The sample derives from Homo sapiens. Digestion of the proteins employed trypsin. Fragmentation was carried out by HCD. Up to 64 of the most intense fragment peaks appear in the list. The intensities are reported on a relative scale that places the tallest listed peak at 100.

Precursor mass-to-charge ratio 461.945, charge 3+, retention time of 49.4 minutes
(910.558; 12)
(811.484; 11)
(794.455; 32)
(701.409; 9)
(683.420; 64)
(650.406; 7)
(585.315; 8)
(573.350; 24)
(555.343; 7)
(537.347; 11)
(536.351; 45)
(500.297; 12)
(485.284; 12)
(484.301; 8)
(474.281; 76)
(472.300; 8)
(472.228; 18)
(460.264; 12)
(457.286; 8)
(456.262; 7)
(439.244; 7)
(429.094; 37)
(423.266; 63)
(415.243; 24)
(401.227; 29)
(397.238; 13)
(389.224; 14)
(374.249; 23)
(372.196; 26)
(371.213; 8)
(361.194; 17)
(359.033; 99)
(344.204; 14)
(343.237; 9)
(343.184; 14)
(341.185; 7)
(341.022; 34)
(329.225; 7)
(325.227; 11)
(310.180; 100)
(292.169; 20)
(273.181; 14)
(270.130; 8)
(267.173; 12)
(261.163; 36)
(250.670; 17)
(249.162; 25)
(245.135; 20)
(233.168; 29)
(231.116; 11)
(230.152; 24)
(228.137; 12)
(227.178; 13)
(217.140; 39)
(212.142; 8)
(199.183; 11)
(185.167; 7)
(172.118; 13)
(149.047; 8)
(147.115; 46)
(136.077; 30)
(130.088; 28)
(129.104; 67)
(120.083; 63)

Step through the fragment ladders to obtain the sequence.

The precursor at m/z 461.945, charge 3+, has a neutral mass of 1382.813 Da.

y-ion series, C-terminus onward, starting at 19.018 (water plus a proton):
y1 147.115: +128.097 = K
y2 310.180: +163.065 = Y
y3 423.266: +113.086 = L/I
y4 536.351: +113.085 = L/I
y5 683.420: +147.069 = F
y6 811.484: +128.064 = Q
y7 910.558: +99.074 = V
Difference between MH+ and the last y ion: 473.26 = residues not identified by this step

The b ions, taken from the N-terminus, build up from a proton (1.007):
b2 230.152: +229.145 = possibly K + T (order not shown)
b3 361.194: +131.042 = M
b4 474.281: +113.087 = L/I
b5 573.350: +99.069 = V
b6 701.409: +128.059 = Q

The steps fix (229.145 Da)MLVQFLLYK, where a mass stands for residues that they leave open. Any L could be I.

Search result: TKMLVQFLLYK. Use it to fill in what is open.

TK weighs 229.143, for the gap of 229.145.
The whole peptide comes to 1382.800 Da, against 1382.813 measured.

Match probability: 0.99
Labelled peaks: 147.115 = y1 +K, 310.180 = y2 +Y, 423.266 = y3 +L, 536.351 = y4 +L, 683.420 = y5 +F, 811.484 = y6 +Q, 910.558 = y7 +V, 230.152 = b2 +TK, 361.194 = b3 +M, 474.281 = b4 +L, 573.350 = b5 +V, 701.409 = b6 +Q, 129.104 = y1-18, 130.088 = y1-17, 292.169 = y2-18, 794.455 = y6-17, 212.142 = b2-18, 343.184 = b3-18, 555.343 = b5-18, 199.183 = internal LL-28, 217.140 = internal ML-28, 227.178 = internal LL, 228.137 = internal VQ, 233.168 = internal FL-28, 245.135 = internal ML, 261.163 = internal FL, 344.204 = internal MLV, 374.249 = internal FLL, 389.224 = internal QFL, 472.300 = internal KMLV, 120.083 = immonium F, 136.077 = immonium Y